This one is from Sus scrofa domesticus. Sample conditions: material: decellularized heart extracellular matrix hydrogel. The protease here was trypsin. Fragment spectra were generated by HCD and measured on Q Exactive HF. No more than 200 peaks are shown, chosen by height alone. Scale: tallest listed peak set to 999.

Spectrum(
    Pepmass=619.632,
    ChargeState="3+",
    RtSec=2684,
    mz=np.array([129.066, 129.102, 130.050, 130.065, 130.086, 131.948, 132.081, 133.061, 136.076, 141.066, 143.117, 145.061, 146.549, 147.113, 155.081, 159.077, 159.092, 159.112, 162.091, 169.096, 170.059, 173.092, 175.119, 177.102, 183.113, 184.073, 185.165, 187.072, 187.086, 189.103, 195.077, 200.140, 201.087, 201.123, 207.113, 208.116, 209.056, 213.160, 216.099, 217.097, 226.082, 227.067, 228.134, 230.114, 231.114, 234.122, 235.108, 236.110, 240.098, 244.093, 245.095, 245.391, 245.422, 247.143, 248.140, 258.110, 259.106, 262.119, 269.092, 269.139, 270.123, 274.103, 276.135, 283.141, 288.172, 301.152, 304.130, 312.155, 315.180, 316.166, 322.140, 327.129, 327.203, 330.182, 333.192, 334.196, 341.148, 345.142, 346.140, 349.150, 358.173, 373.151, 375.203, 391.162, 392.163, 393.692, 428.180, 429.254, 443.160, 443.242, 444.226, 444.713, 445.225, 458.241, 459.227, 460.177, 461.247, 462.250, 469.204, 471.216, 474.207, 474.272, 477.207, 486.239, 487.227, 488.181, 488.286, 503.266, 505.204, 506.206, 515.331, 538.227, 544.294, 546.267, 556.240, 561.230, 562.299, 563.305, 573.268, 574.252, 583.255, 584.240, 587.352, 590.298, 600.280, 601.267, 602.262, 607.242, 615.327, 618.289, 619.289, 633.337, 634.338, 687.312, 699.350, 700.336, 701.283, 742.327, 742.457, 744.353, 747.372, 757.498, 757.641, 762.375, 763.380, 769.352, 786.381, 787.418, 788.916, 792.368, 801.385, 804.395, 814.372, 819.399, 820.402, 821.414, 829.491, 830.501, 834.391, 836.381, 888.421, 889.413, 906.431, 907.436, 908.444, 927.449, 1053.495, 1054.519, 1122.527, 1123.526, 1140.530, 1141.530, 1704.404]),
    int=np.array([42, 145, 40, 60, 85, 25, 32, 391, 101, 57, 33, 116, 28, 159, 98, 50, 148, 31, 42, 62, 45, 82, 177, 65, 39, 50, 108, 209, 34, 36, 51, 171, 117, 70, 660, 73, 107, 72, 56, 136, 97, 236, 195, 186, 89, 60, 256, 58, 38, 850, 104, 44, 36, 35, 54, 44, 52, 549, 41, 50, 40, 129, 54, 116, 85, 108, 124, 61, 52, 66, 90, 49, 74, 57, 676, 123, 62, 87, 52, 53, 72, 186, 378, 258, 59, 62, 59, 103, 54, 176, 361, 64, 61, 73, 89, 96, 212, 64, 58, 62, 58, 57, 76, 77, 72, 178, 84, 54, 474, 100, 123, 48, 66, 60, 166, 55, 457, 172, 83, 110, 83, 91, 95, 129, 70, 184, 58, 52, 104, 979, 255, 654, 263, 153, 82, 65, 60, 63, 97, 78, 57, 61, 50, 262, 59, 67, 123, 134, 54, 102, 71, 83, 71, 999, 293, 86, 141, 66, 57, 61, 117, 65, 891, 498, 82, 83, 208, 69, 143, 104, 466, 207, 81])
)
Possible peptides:
1. DQFNLVSFSGEATQWK: 0.99
Mods: none
Chemical formula: C84H121N21O27
Theoretical neutral mass: 1855.8741 Da
Explained intensity: 68%
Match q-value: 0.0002
Matched peaks: {"819.399": "y7", "906.431": "y8", "244.093": "b2", "333.192": "y2", "207.113": "internal SF-CO", "633.337": "y5", "262.119": "internal FN", "907.436": "y8 13C", "505.204": "b4", "1140.530": "y10", "562.299": "y4", "375.203": "internal FNL", "444.226": "y3-NH3", "820.402": "y7 13C", "634.338": "y5 13C", "762.375": "y6", "391.162": "b3", "235.108": "internal SF", "227.067": "b2-NH3", "461.247": "y3", "187.072": "internal GE", "1053.495": "y9", "1141.530": "y10 13C", "228.134": "internal NL", "230.114": "internal TQ", "373.151": "b3-H2O", "601.267": "b5-NH3", "488.181": "b4-NH3", "443.242": "y3-H2O", "563.305": "y4 13C", "200.140": "internal NL-CO", "147.113": "y1", "159.092": "immonium W", "129.102": "y1-H2O", "1122.527": "y10-H2O", "217.097": "internal SF-H2O", "274.103": "internal SGE", "304.130": "internal SFS-H2O", "786.381": "b7-H2O", "334.196": "y2 13C", "888.421": "y8-H2O", "201.087": "internal EA", "283.141": "internal ATQ-H2O", "145.061": "internal SG", "301.152": "internal ATQ", "185.165": "internal LV-CO", "245.095": "b2 13C", "615.327": "y5-H2O", "1123.526": "y10-H2O 13C", "506.206": "b4 13C", "155.081": "internal AT-H2O", "226.082": "b2-H2O", "322.140": "internal SFS", "345.142": "internal SGEA", "130.086": "y1-NH3", "804.395": "b7", "699.350": "b6-H2O", "908.444": "y8 13C2", "173.092": "internal AT", "477.207": "a4", "327.203": "internal NLV", "208.116": "internal SF-CO 13C", "213.160": "internal LV", "487.227": "internal ATQW", "801.385": "y7-H2O", "600.280": "b5-H2O", "316.166": "y2-NH3", "700.336": "b6-NH3", "889.413": "y8-NH3", "444.713": "y8-H2O++", "462.250": "y3 13C", "445.225": "y3-NH3 13C", "234.122": "internal FN-CO", "763.380": "y6 13C", "392.163": "b3 13C", "236.110": "internal SF 13C", "474.272": "internal FNLV", "216.099": "a2", "276.135": "internal QF", "248.140": "internal QF-CO", "315.180": "y2-H2O", "159.077": "internal GE-CO", "258.110": "internal GEA", "240.098": "internal GEA-H2O"}